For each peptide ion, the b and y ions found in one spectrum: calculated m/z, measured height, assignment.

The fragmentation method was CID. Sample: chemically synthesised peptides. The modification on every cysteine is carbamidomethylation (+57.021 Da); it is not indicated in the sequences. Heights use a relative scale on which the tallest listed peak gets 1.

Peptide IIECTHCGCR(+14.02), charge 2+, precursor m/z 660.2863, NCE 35
189.135 = 0.05 "y1"
227.175 = 0.12 "b2"
349.165 = 0.05 "y2"
352.142 = 0.03 "y5++"
356.218 = 0.09 "b3"
402.666 = 0.06 "y6++"
406.187 = 0.21 "y3"
457.697 = 0.01 "b7++"
482.681 = 0.51 "y7++"
516.249 = 0.02 "b4"
547.202 = 1.00 "y8++"
566.217 = 0.52 "y4"
603.744 = 0.50 "y9++"
617.296 = 0.03 "b5"
703.276 = 0.53 "y5"
754.355 = 0.21 "b6"
804.324 = 0.37 "y6"
914.386 = 0.09 "b7"
964.355 = 0.37 "y7"
971.407 = 0.04 "b8"
1093.397 = 0.52 "y8"
1131.438 = 0.19 "b9"
1206.481 = 0.03 "y9"

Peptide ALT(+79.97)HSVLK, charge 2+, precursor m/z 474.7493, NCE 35
147.113 = 0.38 "y1"
185.128 = 0.24 "b2"
223.652 = 0.01 "y4++"
260.197 = 0.67 "y2"
292.182 = 0.10 "y5++"
359.265 = 0.21 "y3"
366.142 = 0.22 "b3"
382.689 = 0.34 "y6++"
439.231 = 0.24 "y7++"
446.297 = 0.57 "y4"
503.201 = 0.11 "b4"
583.356 = 0.69 "y5"
590.233 = 0.14 "b5"
689.302 = 0.34 "b6"
764.370 = 0.48 "y6"
802.386 = 1.00 "b7"
877.454 = 0.01 "y7"

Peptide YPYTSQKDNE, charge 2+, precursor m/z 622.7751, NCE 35
261.123 = 0.23 "b2"
262.103 = 0.12 "y2"
360.662 = 0.02 "y6++"
377.130 = 0.05 "y3"
411.185 = 0.03 "y7++"
424.187 = 0.26 "b3"
434.714 = 0.05 "b7++"
492.227 = 0.36 "b8++"
505.225 = 0.15 "y4"
525.234 = 0.16 "b4"
541.243 = 1.00 "y9++"
549.249 = 0.37 "b9++"
612.266 = 0.06 "b5"
633.284 = 0.10 "y5"
720.316 = 0.42 "y6"
740.325 = 0.19 "b6"
821.364 = 0.45 "y7"
868.420 = 0.11 "b7"
983.447 = 0.12 "b8"
984.427 = 0.47 "y8"
1081.480 = 0.06 "y9"
1097.490 = 0.05 "b9"

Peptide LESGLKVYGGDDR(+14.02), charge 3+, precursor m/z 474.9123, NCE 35
243.134 = 0.14 "b2"
304.162 = 0.04 "y2"
348.651 = 0.03 "y6++"
445.753 = 0.01 "b8++"
462.233 = 0.01 "y8++"
533.231 = 0.06 "y5"
547.285 = 0.05 "y10++"
590.801 = 1.00 "y11++"
655.323 = 0.05 "y12++"
696.295 = 0.02 "y6"
727.435 = 0.01 "b7"

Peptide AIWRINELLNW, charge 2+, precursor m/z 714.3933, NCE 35
205.097 = 0.01 "y1"
319.140 = 0.40 "y2"
432.224 = 0.13 "y3"
498.785 = 0.06 "b8++"
527.309 = 0.08 "b4"
529.293 = 0.02 "y8++"
545.308 = 0.19 "y4"
555.327 = 0.24 "b9++"
612.348 = 0.34 "b10++"
622.333 = 0.10 "y9++"
640.393 = 0.11 "b5"
674.351 = 0.14 "y5"
678.875 = 0.14 "y10++"
754.436 = 0.13 "b6"
788.394 = 0.06 "y6"
883.478 = 0.34 "b7"
901.478 = 0.03 "y7"
996.562 = 0.49 "b8"
1057.579 = 0.02 "y8"
1109.647 = 1.00 "b9"
1223.690 = 0.30 "b10"
1243.658 = 0.02 "y9"

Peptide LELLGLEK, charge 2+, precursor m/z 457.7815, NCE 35
243.134 = 0.51 "b2"
276.155 = 0.01 "y2"
356.218 = 0.14 "b3"
389.239 = 0.01 "y3"
401.239 = 0.02 "y7++"
446.261 = 0.20 "y4"
469.302 = 0.03 "b4"
559.345 = 0.23 "y5"
672.429 = 1.00 "y6"
768.450 = 0.02 "b7"
801.472 = 0.09 "y7"